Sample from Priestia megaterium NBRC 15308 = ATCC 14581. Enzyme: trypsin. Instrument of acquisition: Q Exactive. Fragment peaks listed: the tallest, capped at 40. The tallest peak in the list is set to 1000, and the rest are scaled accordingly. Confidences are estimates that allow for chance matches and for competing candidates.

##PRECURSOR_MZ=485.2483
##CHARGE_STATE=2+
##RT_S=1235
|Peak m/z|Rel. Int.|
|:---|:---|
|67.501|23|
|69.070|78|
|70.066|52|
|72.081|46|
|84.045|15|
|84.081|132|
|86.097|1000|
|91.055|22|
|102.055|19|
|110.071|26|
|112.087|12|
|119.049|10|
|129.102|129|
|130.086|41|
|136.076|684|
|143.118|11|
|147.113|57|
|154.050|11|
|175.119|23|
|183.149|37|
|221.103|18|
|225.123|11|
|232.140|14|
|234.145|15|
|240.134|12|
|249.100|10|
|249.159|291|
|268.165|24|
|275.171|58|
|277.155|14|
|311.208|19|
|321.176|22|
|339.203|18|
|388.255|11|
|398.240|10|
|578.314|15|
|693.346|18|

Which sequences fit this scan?
IYDGSISSK
Confidence: secure

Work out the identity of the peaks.
ion	m/z
y1	147.113
y2	234.145
y3	321.176
y6	578.314
y7	693.346
b2	277.155
y1-H2O	129.102
y1-NH3	130.086
a2	249.159
immonium K-NH3	84.081
immonium L/I	86.097
immonium Y	136.076

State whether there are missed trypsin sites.
It has none.